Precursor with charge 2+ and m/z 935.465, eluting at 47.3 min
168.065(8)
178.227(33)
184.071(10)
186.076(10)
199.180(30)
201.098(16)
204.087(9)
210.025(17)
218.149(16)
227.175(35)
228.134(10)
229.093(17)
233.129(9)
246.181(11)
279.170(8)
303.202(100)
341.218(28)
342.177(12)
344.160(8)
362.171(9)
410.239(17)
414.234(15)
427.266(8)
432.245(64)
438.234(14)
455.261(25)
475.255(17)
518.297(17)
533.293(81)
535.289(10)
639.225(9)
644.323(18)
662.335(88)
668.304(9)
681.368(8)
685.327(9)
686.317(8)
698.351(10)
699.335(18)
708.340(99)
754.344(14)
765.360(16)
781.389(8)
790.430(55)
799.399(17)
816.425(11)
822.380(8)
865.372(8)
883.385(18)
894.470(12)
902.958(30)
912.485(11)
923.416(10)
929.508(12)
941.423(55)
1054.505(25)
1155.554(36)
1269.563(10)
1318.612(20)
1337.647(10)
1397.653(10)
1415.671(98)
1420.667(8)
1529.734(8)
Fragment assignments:
y3: 303.202
y12(2+): 708.340
y12: 1415.671
y6: 662.335
y5: 533.293
y4: 432.245
y7: 790.430
y8: 941.423
y10: 1155.554
b2: 227.175
a2: 199.180
b3: 341.218
b4: 455.261
y9: 1054.505
y11: 1318.612
y6-H2O: 644.323
y12-H2O(2+): 699.335
NN internal: 229.093
PYTL internal: 475.255
b7-NH3: 799.399
NN-CO internal: 201.098
y13(2+): 765.360
y4-H2O: 414.234
PYTLC[Trioxidation]K internal: 754.344
b4-NH3: 438.234
b8: 929.508
LNN internal: 342.177
y2: 246.181
b8-NH3: 912.485
b7: 816.425
b5-NH3: 535.289
y12-H2O: 1397.653
b6-NH3: 698.351
y8-H2O: 923.416
LN internal: 228.134
b11: 1337.647
PYT internal: 362.171
PYT-H2O internal: 344.160
y14(2+): 822.380
b12-H2O: 1420.667
a4: 427.266
Top hit: LLNNPYTLC[Trioxidation]KETEGVK, probability 0.90
Modified residues: trioxidation on C9; Molecular formula: C80H132N20O29S; Bond coverage: 13 of 15; Precursor neutral mass: 1868.915 Da; Stretches of unproven order: V15-K16

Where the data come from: This sample is of Magallana hongkongensis origin. Sample conditions: material: larval shell; time: larva. Proteins were subjected to digestion with trypsin. The fragmentation method was HCD, and the measurements were made on Orbitrap Fusion Lumos.